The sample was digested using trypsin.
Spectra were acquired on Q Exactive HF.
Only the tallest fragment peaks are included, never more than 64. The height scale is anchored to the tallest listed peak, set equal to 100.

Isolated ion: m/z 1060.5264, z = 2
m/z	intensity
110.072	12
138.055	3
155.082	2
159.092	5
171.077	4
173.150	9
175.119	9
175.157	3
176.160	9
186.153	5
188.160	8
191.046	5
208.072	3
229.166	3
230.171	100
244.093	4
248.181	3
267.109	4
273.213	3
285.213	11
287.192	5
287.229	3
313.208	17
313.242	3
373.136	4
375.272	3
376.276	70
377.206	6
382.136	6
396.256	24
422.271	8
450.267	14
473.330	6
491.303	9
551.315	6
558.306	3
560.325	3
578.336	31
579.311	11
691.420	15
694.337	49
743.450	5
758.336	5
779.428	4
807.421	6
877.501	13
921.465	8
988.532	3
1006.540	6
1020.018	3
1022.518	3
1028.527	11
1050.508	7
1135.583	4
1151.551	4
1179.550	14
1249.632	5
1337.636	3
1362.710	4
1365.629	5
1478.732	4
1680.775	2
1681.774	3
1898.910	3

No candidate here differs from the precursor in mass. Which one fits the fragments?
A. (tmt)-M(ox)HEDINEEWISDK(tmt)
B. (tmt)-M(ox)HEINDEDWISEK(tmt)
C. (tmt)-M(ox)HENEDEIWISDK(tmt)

Selected: A, (tmt)-M(ox)HEDINEEWISDK(tmt).

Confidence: almost certain, 99%
Ions assigned: {"tag ion": 230.171, "y1": 376.276, "b4-CH4SO": 694.337, "y3": 578.336, "y4": 691.420, "b8-CH4SO": 1179.550, "b2-CH4SO": 450.267, "y5": 877.501, "Imm-H": 110.072, "b3-CH4SO": 579.311, "p-CH4SO++": 1028.527, "y2": 491.303, "b6-CH4SO": 921.465, "b7-CH4SO": 1050.508, "b1": 377.206, "internal HED": 382.136, "b5-CH4SO": 807.421, "y6": 1006.540, "Imm-W": 159.092, "y8": 1249.632, "b9-CH4SO": 1365.629, "b4": 758.336, "y9": 1362.710, "y7": 1135.583, "internal NEE": 373.136, "b12-CH4SO iso1": 1681.774, "y3-H2O": 560.325, "y6-H2O": 988.532, "b12-CH4SO": 1680.775}